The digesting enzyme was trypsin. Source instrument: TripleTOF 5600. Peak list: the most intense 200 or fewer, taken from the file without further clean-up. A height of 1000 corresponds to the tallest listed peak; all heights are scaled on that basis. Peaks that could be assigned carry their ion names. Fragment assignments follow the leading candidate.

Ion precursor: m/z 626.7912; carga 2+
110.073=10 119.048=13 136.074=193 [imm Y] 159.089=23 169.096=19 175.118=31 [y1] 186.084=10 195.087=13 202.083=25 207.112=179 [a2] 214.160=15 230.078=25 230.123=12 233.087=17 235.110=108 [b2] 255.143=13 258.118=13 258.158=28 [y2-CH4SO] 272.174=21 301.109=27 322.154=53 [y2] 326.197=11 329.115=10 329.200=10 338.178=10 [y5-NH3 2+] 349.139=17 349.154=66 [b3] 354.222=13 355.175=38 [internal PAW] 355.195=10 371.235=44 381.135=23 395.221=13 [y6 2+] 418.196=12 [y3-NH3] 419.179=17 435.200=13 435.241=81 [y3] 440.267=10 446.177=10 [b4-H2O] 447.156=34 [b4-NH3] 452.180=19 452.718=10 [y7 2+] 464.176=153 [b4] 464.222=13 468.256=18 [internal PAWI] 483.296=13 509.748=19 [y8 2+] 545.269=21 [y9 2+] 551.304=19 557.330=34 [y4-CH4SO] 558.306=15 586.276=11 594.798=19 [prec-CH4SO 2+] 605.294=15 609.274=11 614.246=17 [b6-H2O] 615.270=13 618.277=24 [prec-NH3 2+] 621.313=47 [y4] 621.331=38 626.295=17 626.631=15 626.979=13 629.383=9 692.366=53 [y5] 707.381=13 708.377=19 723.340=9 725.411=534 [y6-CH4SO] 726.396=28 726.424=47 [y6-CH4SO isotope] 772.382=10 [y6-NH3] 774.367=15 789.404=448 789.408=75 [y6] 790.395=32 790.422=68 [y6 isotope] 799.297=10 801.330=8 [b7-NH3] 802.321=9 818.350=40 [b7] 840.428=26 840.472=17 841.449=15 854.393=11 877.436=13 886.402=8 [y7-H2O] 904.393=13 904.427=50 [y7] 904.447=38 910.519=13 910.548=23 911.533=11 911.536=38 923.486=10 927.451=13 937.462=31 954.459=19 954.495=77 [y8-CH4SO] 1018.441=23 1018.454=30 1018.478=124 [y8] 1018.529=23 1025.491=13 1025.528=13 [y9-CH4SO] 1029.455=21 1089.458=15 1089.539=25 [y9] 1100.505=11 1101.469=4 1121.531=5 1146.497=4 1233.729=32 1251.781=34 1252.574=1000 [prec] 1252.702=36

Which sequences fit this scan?
YANDPAWIM[Oxidation]R (prob. 99%)

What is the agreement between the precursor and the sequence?
By calculation the m/z is 626.7926, which means an error of -2.2 ppm.

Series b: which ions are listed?
b2, b3, b4 and b7.

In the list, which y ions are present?
y1, y2, y3, y4, y5, y6, y7, y8 and y9.

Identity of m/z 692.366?
Identity of m/z 692.366: y5 - the last 5 residues (AWIMR), charge 1+.